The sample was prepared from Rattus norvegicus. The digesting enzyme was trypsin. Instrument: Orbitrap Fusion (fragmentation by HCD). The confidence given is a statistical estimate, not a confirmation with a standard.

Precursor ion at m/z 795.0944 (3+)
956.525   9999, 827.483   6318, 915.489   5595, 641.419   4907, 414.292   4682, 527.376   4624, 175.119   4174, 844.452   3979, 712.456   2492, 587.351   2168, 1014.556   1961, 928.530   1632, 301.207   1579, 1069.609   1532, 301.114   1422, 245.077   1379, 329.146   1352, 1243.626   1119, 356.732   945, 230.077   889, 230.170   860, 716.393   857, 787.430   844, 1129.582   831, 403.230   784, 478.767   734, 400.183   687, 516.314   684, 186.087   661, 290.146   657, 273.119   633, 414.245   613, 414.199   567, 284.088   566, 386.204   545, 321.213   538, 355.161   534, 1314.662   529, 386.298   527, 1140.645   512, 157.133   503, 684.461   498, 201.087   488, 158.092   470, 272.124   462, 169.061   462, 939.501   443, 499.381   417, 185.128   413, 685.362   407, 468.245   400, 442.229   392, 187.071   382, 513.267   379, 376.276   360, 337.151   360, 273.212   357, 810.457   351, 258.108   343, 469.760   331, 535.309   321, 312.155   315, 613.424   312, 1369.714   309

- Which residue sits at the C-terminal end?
  It is arginine (R).

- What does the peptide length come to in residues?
  Length: 21 residues.

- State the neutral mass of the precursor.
  2382.261 Da, obtained as 3 × (m/z − 1.00728).

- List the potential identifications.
  [TMT6plex]-ALINADELANDVAGAEALLDR, 0.99

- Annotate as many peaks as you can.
  175.119 [y1 +R] | 290.146 [y2 +D] | 403.230 [y3 +L] | 516.314 [y4 +L] | 587.351 [y5 +A] | 716.393 [y6 +E] | 787.430 [y7 +A] | 844.452 [y8 +G] | 915.489 [y9 +A] | 1014.556 [y10 +V] | 1129.582 [y11 +D] | 1243.626 [y12 +N] | 1314.662 [y13 +A] | 301.207 [b1 +[TMT6plex]-A] | 414.292 [b2 +L] | 527.376 [b3 +I] | 641.419 [b4 +N] | 712.456 [b5 +A] | 827.483 [b6 +D] | 956.525 [b7 +E] | 1069.609 [b8 +L] | 1140.645 [b9 +A] | 1369.714 [b11 +ND] | 158.092 [y1-NH3] | 273.119 [y2-NH3] | 386.204 [y3-NH3] | 810.457 [b6-NH3] | 939.501 [b7-NH3] | 273.212 [a1] | 386.298 [a2] | 499.381 [a3] | 613.424 [a4] | 684.461 [a5] | 928.530 [a7] | 157.133 [LA-CO internal] | 185.128 [LA internal] | 186.087 [NA internal] | 187.071 [AD internal] | 201.087 [AE internal] | 230.077 [ND internal] | 245.077 [DE internal] | 258.108 [GAE internal] | 272.124 [AEA internal] | 301.114 [NAD internal] | 329.146 [NDV internal] | 400.183 [ANDV internal] | 414.199 [INAD internal] | 230.170 [cleaved tag]

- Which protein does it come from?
  Spectrin alpha chain, non-erythrocytic 1 (Sptan1, P16086), residues 382 to 402; number of other genes with the same peptide: 2.

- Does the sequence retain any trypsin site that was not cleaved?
  No missed sites.

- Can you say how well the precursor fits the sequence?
  With a calculated m/z of 795.0937, the error comes to +0.8 ppm.